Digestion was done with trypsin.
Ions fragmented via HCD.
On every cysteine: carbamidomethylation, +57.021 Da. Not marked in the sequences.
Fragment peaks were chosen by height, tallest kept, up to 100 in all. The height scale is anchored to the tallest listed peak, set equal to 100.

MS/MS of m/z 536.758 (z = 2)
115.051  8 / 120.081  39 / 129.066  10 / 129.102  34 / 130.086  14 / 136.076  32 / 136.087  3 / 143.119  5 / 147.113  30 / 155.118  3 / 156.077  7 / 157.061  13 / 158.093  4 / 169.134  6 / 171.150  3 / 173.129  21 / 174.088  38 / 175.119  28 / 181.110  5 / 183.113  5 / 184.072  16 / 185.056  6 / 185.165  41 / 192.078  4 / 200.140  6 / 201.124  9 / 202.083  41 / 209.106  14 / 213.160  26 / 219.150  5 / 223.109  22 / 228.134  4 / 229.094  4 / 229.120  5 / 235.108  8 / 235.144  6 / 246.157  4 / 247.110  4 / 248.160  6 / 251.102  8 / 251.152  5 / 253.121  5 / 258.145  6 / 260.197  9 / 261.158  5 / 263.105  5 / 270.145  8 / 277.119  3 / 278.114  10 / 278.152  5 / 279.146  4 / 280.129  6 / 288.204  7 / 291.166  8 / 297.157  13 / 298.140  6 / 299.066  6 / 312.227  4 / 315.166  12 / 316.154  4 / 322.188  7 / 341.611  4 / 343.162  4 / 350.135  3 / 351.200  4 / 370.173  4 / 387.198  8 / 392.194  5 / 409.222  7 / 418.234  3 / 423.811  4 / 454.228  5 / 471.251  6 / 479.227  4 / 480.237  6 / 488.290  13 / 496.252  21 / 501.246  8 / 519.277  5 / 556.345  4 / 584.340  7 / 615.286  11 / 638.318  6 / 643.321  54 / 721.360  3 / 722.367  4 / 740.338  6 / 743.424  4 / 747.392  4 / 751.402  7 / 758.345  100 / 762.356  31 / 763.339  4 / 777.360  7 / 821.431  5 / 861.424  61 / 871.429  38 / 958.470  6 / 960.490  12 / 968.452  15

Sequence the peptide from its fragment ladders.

The precursor at m/z 536.758, charge 2+, has a neutral mass of 1071.501 Da.

y ladder, starting at 19.018 for water plus a proton, read from the C-terminus:
y1 175.119: +156.101 = R
y2 246.157: +71.038 = A
y3 409.222: +163.065 = Y
y4 496.252: +87.030 = S
y5 643.321: +147.069 = F
y6 758.345: +115.024 = D
y7 871.429: +113.084 = L/I
y8 958.470: +87.041 = S
From the final y ion to the full peptide (MH+): 114.04 = N

Reading from the N-terminal end, the b series starts at a proton (1.007):
b2 202.083: +201.076 = a gap that could be N + S
b3 315.166: +113.083 = L/I

The spectrum matches NSIDFSYAR, whose calculated mass is 1071.499 Da. Caveat: nothing in these steps tells L from I.

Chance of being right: 0.99
Peak labels: 120.081 (F immonium), 136.076 (Y immonium), 158.093 (y1-NH3), 173.129 (int(SI-CO)), 174.088 (a2), 175.119 (y1), 183.113 (int(SI-H2O)), 184.072 (b2-H2O), 185.056 (b2-NH3), 201.124 (int(SI)), 202.083 (b2), 223.109 (int(SY-CO)), 229.120 (int(ID)), 235.108 (int(FS)), 246.157 (y2), 251.102 (int(SY)), 263.105 (int(DF)), 297.157 (b3-H2O), 298.140 (b3-NH3), 315.166 (b3), 350.135 (int(DFS)), 392.194 (y3-NH3), 409.222 (y3), 479.227 (y4-NH3), 496.252 (y4), 643.321 (y5), 740.338 (y6-H2O), 758.345 (y6), 871.429 (y7), 958.470 (y8)